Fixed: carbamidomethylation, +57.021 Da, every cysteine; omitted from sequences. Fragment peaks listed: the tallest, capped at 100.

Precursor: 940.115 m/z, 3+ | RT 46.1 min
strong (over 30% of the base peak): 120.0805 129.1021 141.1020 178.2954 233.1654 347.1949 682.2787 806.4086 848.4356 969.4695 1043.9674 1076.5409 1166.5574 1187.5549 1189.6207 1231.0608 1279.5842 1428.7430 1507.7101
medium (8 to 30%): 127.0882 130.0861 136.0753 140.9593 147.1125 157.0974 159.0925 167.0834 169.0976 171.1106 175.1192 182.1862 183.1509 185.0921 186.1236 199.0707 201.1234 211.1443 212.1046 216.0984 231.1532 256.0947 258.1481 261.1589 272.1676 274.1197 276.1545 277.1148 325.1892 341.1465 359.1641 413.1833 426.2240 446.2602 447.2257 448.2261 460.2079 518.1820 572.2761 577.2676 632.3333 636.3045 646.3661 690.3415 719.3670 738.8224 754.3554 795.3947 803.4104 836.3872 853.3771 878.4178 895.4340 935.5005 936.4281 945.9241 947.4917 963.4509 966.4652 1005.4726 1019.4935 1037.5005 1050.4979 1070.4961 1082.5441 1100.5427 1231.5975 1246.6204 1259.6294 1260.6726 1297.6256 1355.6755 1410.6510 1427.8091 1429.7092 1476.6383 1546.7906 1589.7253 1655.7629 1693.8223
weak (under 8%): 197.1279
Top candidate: FIPSSSLSEDREDCILYSSWVAEK (confidence 99%)
PTMs: only the fixed ones | Chemical formula: C124H188N30O43S | Monoisotopic mass: 2817.3167 Da | Matched intensity: 35% | Bonds covered: 15 of 23 | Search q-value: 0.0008 | Source protein: Murinoglobulin-2 (Mug2, P28666) | Precursor neutral mass: 2817.323 Da | Order taken from the database: F1-I2, S5-L7, S8-D10, R11-D13, C14-I15
Peaks accounted for: 120.0805 -> Imm-F; 129.1021 -> y(1)-H2O; 130.0861 -> y(1)-NH3; 136.0753 -> Imm-Y; 147.1125 -> y(1); 159.0925 -> Imm-W; 233.1654 -> a(2); 258.1481 -> y(2)-H2O; 261.1589 -> b(2); 276.1545 -> y(2); 347.1949 -> y(3); 446.2602 -> y(4); 632.3333 -> y(5); 719.3670 -> y(6); 806.4086 -> y(7); 878.4178 -> y(14)²⁺; 969.4695 -> y(8); 1043.9674 -> y(17)²⁺; 1050.4979 -> b(18)²⁺; 1082.5441 -> y(9); 1187.5549 -> y(20)²⁺; 1231.0608 -> y(21)²⁺; 1279.5842 -> y(22)²⁺; 1355.6755 -> y(11)

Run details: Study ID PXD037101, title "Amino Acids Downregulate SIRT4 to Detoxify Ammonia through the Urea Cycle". The origin of the sample is Mus musculus. FASP digestion with trypsin, immunoaffinity enrichment of carbamyl-lysine peptides with a pan-anti-carbamyl lysine antibody, desalting; nanoLC C18 reversed-phase on an Orbitrap Fusion Lumos, data-dependent acquisition with HCD fragmentation. Conditions of this sample: material: liver; extract: carbamyl-lysine peptide immunoenrichment. The enzyme used for digestion was trypsin. Spectra were recorded on Orbitrap Fusion Lumos using HCD fragmentation.